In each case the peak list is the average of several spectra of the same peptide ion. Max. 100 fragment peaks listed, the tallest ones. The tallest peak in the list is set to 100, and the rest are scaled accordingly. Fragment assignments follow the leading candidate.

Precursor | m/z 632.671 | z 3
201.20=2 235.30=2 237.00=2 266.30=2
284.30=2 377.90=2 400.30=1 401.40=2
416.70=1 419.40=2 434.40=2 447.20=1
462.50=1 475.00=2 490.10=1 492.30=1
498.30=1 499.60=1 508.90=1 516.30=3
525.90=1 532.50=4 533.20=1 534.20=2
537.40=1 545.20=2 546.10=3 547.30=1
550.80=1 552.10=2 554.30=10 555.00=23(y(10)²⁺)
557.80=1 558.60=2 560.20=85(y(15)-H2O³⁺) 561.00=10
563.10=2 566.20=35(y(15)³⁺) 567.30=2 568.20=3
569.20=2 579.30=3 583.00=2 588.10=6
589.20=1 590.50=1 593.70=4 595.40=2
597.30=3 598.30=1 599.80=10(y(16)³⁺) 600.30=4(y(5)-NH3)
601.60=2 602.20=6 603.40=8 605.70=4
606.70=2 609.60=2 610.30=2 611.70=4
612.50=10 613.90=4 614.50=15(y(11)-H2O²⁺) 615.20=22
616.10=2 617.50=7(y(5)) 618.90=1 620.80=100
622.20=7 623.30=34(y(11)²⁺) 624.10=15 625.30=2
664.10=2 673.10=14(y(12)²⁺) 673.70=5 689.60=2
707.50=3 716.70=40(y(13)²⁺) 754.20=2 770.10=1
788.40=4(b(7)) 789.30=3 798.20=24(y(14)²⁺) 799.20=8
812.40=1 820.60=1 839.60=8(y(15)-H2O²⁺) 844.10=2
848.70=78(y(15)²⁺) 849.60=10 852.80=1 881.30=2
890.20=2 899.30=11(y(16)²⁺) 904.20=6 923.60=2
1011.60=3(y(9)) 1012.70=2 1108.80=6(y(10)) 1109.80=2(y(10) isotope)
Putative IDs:
1) VTTYSVHPGTVHSELIR: high
Mods: none
Bond coverage: 9 of 16
Order not fixed by the main ion series: G9-H12, S13-R17

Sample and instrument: Organism: Rattus norvegicus. Fragment ions were generated by CID. The fragment scans are low resolution (about ±0.5 m/z).